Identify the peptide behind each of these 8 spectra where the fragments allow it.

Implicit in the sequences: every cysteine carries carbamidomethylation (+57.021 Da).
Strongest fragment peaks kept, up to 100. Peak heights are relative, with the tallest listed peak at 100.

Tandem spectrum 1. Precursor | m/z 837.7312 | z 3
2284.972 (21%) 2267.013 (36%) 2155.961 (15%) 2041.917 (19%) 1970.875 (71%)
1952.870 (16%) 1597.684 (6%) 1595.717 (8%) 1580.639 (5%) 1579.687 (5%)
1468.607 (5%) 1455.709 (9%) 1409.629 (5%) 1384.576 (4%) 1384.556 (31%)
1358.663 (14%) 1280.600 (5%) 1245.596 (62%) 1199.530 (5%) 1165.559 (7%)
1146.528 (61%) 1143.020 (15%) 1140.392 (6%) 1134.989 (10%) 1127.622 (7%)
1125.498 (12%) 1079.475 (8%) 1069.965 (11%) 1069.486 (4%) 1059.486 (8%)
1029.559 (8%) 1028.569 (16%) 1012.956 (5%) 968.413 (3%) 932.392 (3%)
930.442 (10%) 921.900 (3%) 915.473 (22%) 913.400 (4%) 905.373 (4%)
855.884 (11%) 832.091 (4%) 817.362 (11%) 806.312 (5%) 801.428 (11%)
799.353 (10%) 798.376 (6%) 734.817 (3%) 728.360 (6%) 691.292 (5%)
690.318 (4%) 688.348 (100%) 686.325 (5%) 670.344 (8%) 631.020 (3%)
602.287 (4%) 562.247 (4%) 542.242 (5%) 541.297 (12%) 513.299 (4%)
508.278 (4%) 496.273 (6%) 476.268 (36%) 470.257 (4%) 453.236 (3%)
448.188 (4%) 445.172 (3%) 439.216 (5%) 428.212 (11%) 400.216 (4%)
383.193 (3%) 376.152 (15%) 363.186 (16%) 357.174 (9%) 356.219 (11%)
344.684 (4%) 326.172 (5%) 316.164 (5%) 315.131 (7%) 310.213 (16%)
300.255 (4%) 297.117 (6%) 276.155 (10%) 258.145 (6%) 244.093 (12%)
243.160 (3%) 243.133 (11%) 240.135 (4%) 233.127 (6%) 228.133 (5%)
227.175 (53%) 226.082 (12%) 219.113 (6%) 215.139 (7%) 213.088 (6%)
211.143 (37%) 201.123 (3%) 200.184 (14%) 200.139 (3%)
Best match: IIENAPYDSVEDVLNIPDLSEK and a calcium ion in place of two protons (+37.947 Da), position not fixed by the fragments
Confidence: 90%
From protein: Photosystem II extrinsic protein U (psbU, P74765)
Fragment annotation:
LN-CO internal 200.139
LS internal 201.123
IP internal 211.143
PD internal 213.088
IE-CO internal 215.139
EN-H2O internal 226.082
b2 227.175
LN internal 228.133
IE internal 243.133
EN internal 244.093
y2-H2O 258.145
y2 276.155
IPD internal 326.172
y6²⁺ 344.684
b3 356.219
IEN internal 357.174
y3 363.186
PYD internal 376.152
IENA internal 428.212
b4-NH3 453.236
b4 470.257
y4 476.268
a5 513.299
b5 541.297
PDLSE internal 542.242
PYDSV internal 562.247
y6-H2O 670.344
y6 688.348
PYDSVE internal 691.292
y14²⁺ 798.376
y7 801.428
y15²⁺ 855.884
y8 915.473
y18-NH3²⁺ 1012.956
y9 1028.569
y19-H2O²⁺ 1069.486
y19-NH3²⁺ 1069.965
y10 1127.622
y20²⁺ 1143.020
y21²⁺ 1199.530
y11 1280.600
b12 1384.556
y12 1409.629
b14-NH3 1579.687
y14 1595.717
y17-H2O 1952.870
y17 1970.875
y18 2041.917
y19 2155.961
y20-H2O 2267.013
y20 2284.972

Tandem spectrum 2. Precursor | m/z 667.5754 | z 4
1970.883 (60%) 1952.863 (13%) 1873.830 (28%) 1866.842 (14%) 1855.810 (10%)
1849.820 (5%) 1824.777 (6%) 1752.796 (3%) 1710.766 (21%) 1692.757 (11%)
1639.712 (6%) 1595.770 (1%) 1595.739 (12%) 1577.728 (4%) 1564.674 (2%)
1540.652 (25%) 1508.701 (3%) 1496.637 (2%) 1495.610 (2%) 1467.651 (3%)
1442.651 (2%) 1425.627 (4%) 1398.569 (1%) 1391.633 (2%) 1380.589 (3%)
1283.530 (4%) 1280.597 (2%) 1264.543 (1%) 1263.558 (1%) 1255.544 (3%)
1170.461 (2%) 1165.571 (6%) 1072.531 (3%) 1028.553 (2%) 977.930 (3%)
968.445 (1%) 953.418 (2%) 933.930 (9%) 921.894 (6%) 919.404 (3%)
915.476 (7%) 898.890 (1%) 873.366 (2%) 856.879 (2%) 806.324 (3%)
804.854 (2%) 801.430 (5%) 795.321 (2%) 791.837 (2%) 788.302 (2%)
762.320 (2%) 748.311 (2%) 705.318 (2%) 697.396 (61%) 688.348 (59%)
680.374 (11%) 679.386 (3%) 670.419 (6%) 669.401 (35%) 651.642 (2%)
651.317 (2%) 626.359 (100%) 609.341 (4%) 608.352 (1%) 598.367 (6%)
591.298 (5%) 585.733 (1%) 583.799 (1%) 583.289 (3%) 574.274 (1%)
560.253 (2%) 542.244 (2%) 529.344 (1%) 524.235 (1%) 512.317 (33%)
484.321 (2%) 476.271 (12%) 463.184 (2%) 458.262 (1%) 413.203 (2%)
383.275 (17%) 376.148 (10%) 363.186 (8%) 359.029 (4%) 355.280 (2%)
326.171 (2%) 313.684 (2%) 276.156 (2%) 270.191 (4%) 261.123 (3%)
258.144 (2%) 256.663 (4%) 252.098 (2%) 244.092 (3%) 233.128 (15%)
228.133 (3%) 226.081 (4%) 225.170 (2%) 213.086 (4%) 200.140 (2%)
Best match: RIIENAPYDSVEDVLNIPDLSEK + a calcium ion in place of two protons (+37.947 Da) (site open)
Confidence: 90%
From protein: Photosystem II extrinsic protein U (psbU, P74765)
Fragment annotation:
LN-CO internal 200.140
PD internal 213.086
EN-H2O internal 226.081
LN internal 228.133
PY-CO internal 233.128
EN internal 244.092
b4²⁺ 256.663
y2-H2O 258.144
PY internal 261.123
b2 270.191
y2 276.156
b5²⁺ 313.684
IPD internal 326.171
a3 355.280
y3 363.186
PYD internal 376.148
b3 383.275
PDLS internal 413.203
y4-H2O 458.262
y4 476.271
a4 484.321
b4 512.317
PDLSE internal 542.244
y5-NH3 574.274
y5 591.298
a5 598.367
b5-H2O 608.352
b5-NH3 609.341
b5 626.359
a6 669.401
b6-H2O 679.386
b6-NH3 680.374
y6 688.348
b6 697.396
y12²⁺ 705.318
b13-NH3²⁺ 762.320
y7 801.430
y8 915.476
b16²⁺ 933.930
y9 1028.553
b9 1072.531
y11-NH3 1263.558
y11 1280.597
y12-H2O 1391.633
y13 1508.701
b13 1540.652
y14-H2O 1577.728
y14 1595.739
b14 1639.712
y15-H2O 1692.757
y15 1710.766
b15 1752.796
b16-NH3 1849.820
y16-H2O 1855.810
b16 1866.842
y16 1873.830
y17-H2O 1952.863
y17 1970.883

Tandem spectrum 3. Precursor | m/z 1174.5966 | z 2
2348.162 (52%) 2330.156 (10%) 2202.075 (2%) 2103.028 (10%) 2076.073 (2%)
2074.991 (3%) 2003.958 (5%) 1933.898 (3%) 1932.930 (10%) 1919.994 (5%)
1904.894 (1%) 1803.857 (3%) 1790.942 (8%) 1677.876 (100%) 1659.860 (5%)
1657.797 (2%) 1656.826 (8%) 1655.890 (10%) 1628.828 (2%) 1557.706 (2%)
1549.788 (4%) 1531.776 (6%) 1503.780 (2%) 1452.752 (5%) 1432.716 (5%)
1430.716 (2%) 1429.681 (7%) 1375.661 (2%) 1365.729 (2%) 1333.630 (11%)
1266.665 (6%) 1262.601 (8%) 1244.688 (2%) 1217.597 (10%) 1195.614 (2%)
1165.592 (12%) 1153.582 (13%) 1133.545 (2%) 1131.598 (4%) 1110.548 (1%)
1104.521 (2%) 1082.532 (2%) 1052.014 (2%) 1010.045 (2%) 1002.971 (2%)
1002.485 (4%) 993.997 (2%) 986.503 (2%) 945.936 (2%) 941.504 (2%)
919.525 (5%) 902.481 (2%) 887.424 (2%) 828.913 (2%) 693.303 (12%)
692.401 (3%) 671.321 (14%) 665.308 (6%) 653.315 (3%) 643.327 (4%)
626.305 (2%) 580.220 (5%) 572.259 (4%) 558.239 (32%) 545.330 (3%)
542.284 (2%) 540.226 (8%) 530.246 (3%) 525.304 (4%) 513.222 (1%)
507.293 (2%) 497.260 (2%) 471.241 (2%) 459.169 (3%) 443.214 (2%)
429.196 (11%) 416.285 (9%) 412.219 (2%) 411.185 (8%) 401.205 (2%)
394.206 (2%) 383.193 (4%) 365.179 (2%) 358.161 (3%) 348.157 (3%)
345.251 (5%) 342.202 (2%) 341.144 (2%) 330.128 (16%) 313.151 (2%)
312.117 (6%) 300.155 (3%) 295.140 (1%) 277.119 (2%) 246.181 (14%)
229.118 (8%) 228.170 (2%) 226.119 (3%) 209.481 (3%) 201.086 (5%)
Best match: EAEVEIPQSVLPDQVFEAVVK with a sodium ion in place of a proton (+21.982 Da) (unlocalised)
Confidence: 90%
From protein: Cytochrome f (petA, P26293)
Fragment annotation:
b2 201.086
PQ internal 226.119
y2-H2O 228.170
EV internal 229.118
y2 246.181
FE internal 277.119
PQS-H2O internal 295.140
AEV internal 300.155
b3-H2O 312.117
PQS internal 313.151
b3 330.128
VEI internal 342.202
y3 345.251
FEA internal 348.157
EVE internal 358.161
a4 401.205
b4-H2O 411.185
PQSV internal 412.219
y4 416.285
b4 429.196
EVEI internal 471.241
PQSVL internal 525.304
a5 530.246
b5-H2O 540.226
y5 545.330
b5 558.239
a6 643.327
b6-H2O 653.315
b6 671.321
y6 692.401
y8-NH3 902.481
y8 919.525
y18²⁺ 1010.045
b10 1082.532
y10 1153.582
p-H2O²⁺ 1165.592
b11 1195.614
y11 1266.665
y12 1365.729
b13 1429.681
y13 1452.752
b15 1656.826
y15-H2O 1659.860
y15 1677.876
y16 1790.942
b16 1803.857
y17 1919.994
b17 1932.930
b18 2003.958
b19 2103.028
b20 2202.075

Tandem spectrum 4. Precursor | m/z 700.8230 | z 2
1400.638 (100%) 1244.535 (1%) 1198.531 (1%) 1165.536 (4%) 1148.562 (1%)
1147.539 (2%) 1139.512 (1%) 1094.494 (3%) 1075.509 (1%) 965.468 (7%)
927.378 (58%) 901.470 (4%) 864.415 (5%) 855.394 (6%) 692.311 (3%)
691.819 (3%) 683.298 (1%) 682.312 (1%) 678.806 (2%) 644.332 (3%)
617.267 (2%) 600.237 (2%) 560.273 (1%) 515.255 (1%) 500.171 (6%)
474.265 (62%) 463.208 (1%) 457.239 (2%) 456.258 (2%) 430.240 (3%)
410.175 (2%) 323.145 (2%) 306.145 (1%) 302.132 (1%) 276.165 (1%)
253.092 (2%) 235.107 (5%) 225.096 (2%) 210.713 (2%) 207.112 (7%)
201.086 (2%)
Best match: no peptide assigned

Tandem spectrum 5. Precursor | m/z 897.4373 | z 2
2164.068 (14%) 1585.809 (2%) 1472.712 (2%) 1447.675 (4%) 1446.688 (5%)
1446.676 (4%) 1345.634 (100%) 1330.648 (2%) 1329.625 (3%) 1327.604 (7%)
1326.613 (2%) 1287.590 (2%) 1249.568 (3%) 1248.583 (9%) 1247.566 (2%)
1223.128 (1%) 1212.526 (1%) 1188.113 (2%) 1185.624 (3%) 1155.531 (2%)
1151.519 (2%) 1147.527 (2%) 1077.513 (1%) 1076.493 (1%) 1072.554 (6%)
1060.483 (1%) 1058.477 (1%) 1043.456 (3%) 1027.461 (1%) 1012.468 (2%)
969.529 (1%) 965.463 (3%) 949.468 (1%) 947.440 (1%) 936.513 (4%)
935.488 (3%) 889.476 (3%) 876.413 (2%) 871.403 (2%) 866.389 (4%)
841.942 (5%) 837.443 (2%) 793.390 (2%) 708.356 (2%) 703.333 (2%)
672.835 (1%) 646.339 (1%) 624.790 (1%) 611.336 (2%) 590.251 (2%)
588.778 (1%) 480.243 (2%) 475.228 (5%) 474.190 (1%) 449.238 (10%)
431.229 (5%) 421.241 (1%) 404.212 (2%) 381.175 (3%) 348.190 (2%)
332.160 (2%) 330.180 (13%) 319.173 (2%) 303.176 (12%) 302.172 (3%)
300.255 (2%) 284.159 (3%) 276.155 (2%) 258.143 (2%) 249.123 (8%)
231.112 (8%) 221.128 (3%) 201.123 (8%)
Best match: none found

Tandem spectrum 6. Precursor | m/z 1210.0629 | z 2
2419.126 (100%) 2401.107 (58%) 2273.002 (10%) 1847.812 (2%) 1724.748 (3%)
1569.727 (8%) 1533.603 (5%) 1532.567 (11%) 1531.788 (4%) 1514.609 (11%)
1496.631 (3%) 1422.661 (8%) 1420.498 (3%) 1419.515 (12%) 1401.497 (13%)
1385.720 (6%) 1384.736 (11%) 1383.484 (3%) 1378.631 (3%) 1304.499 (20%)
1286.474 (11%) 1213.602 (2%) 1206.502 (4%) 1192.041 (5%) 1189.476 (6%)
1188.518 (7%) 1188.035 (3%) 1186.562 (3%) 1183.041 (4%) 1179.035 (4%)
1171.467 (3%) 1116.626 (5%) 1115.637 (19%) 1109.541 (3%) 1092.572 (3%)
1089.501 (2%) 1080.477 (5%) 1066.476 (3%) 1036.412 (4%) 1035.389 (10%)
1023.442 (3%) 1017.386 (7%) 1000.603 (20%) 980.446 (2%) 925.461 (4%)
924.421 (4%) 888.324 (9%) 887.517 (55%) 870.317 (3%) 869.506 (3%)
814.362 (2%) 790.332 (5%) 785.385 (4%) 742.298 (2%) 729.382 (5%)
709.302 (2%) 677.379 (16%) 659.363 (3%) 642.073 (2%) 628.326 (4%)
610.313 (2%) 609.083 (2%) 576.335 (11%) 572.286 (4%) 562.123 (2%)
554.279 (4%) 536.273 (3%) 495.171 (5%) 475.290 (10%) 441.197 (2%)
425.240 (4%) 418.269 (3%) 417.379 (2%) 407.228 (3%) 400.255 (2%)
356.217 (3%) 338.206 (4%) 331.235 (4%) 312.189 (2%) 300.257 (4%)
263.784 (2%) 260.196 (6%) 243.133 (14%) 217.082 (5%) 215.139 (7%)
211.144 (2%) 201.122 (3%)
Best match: ELLSEYDFPGDDIPITTGSALK, carrying a calcium ion in place of two protons (+37.947 Da) at an undetermined site
Confidence: 90%
From protein: Elongation factor Tu (tuf, B1XI63)
Fragment annotation:
LS internal 201.122
IP internal 211.144
a2 215.139
SE internal 217.082
b2 243.133
y2 260.196
PIT internal 312.189
y3 331.235
b3-H2O 338.206
b3 356.217
y4-H2O 400.255
y4 418.269
b4-H2O 425.240
DDIP internal 441.197
y5 475.290
b5-H2O 554.279
b5 572.286
y6 576.335
y7-H2O 659.363
y7 677.379
y9-H2O 869.506
b7-H2O 870.317
y9 887.517
b7 888.324
y17²⁺ 924.421
y18-NH3²⁺ 980.446
y10 1000.603
b8-H2O 1017.386
y19-H2O²⁺ 1023.442
b8 1035.389
y20-NH3²⁺ 1080.477
y11 1115.637
b10-H2O 1171.467
b10 1189.476
b11-H2O 1286.474
b11 1304.499
y14 1384.736
b12-H2O 1401.497
b12 1419.515
b13-H2O 1514.609
y15 1531.788
b15-H2O 1724.748
y17 1847.812
b21 2273.002
p 2419.126

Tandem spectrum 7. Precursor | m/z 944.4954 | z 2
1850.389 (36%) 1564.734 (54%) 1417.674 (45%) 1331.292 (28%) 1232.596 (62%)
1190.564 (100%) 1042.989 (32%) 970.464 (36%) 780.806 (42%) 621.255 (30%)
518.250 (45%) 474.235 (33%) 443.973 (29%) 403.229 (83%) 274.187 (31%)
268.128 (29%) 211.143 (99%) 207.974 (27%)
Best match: LPLFNASSAQEVLN[Deamidated]EVR
Confidence: 90%
PTMs: deamidation on N14
Formula: C83H134N22O28
Precursor error: +1.3 ppm
Explained intensity: 54%
From protein: Ribulose bisphosphate carboxylase small subunit (cbbS, Q44178)
Fragment annotation:
b2 211.143
y2 274.187
y3 403.229
y4 518.250
y8-NH3 970.464
y11 1232.596
y13 1417.674
y14 1564.734

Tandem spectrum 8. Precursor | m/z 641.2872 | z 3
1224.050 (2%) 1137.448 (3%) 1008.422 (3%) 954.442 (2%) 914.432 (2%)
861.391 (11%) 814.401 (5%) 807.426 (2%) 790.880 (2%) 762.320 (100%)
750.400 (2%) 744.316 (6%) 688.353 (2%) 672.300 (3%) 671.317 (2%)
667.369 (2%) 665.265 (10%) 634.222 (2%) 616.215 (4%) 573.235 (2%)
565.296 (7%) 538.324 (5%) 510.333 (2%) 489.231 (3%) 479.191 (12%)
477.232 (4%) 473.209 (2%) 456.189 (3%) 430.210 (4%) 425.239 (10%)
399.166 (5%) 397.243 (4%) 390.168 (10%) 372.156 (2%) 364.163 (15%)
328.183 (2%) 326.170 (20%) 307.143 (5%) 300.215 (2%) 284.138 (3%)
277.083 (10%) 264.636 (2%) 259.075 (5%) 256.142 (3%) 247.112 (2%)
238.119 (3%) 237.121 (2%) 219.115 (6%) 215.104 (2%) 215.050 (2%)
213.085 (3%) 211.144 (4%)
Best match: ACP[Oxidation]LDVLEM[Oxidation]VPWDGCK
Confidence: 70%
Fragment annotation:
DV internal 215.104
M[Oxidation]V-CO internal 219.115
M[Oxidation]V internal 247.112
PW-CO internal 256.142
EM[Oxidation]-H2O internal 259.075
EM[Oxidation] internal 277.083
PW internal 284.138
y2 307.143
LDV internal 328.183
y3 364.163
LEM[Oxidation]-H2O internal 372.156
LEM[Oxidation] internal 390.168
PWD internal 399.166
PWDG internal 456.189
y4 479.191
b5 573.235
PWDGC internal 616.215
y5 665.265
b6 672.300
y6-H2O 744.316
y6 762.320
y7 861.391
b8 914.432
y8 1008.422
y9 1137.448

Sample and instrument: The study's record names Synechococcus sp. and Picosynechococcus sp. PCC 7002. APEX2 proximity labelling was used to map the thylakoid lumen proteome of the cyanobacterium Synechococcus sp. PCC 7002. Biotinylated proteins from cells expressing lumen-targeted PsbU-APEX2 were compared with those from cells expressing cytoplasmic GFP-APEX2 (two independent samples each) by label-free proteomics. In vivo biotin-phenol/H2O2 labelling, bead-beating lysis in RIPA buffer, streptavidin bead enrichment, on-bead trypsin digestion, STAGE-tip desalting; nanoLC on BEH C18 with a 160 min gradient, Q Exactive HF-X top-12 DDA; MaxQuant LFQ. Peptides were generated by digestion with trypsin. Instrument = Q Exactive HF-X. These are deconvoluted peaks, so an ion of higher charge, the precursor included, can appear at its 1+ m/z.